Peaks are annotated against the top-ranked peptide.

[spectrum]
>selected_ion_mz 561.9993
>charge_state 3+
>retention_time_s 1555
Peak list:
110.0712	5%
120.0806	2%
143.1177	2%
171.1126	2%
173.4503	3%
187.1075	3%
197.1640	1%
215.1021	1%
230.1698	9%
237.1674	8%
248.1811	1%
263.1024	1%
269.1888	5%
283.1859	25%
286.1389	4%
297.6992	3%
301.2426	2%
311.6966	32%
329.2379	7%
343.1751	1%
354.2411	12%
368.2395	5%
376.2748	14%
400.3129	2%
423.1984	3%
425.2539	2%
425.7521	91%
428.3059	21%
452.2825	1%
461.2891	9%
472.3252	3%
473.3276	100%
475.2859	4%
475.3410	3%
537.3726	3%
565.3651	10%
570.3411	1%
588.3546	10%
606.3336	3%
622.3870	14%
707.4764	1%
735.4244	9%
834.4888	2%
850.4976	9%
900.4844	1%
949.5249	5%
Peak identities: 376.2748: y1 +K[+229.1629]; 473.3276: y2 +P; 237.1674: y2^2; 588.3546: y3 +D; 735.4244: y4 +F; 834.4888: y5 +V; 949.5249: y6 +D; 329.2379: b1 +[+229.1629]-V; 428.3059: b2 +V; 565.3651: b3 +H; 283.1859: b3^2; 622.3870: b4 +G; 311.6966: b4^2; 368.2395: b5^2 +I; 850.4976: b6 +D; 425.7521: b6^2; 475.2859: b7^2 +V; 606.3336: b9^2 +FD; 570.3411: y3-H2O; 301.2426: a1; 400.3129: a2; 537.3726: a3; 143.1177: int(GI-CO); 171.1126: int(GI); 187.1075: int(DV-CO); 215.1021: int(DV); 263.1024: int(FD); 286.1389: int(GID); 423.1984: int(HGID); 110.0712: imm(H); 120.0806: imm(F); 230.1698: cleaved tag
Peptide candidates: {"[+229.1629]-VVHGIDVFDPK[+229.1629]": "firm, 99%"}
Mods: a TMT 6/10/11-plex tag on the N-terminus and a TMT 6/10/11-plex tag on K11
Formula: C73[13C]8H128N16[15N]2O20
Precursor mass error: -0.0 ppm
Explained intensity: 90%
Cleavages seen: 10 of 10
Neutral mass: 1682.976 Da
Order not fixed by the main ion series: none

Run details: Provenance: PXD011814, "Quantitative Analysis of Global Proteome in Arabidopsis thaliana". The material is from Arabidopsis thaliana. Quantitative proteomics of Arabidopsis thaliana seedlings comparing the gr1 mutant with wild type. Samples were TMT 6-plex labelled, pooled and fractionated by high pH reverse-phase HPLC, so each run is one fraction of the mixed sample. Recorded for this sample: material: seedling. Protease for the digest: trypsin. Fragmentation by HCD; spectra measured on Q Exactive.